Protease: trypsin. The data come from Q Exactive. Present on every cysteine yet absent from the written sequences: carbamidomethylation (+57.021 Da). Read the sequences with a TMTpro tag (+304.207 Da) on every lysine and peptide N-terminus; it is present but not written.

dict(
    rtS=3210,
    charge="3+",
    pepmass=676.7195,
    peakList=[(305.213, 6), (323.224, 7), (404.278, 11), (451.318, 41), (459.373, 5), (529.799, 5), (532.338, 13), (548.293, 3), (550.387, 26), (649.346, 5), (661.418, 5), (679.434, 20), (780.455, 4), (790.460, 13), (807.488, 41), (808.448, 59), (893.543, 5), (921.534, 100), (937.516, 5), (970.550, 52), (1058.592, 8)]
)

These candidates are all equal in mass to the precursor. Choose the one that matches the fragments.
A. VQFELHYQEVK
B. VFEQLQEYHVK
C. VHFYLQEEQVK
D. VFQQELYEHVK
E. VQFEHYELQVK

Answer: A, VQFELHYQEVK.

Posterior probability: 99%
Interpreted peaks: 305.213 whole tag, 404.278 b1+, 451.318 y1+, 529.799 b6++, 532.338 b2+, 550.387 y2+, 661.418 y3-H2O+, 679.434 y3+, 780.455 a4+, 790.460 y4-NH3+, 807.488 y4+, 808.448 b4+, 893.543 a5+, 921.534 b5+, 970.550 y5+, 1058.592 b6+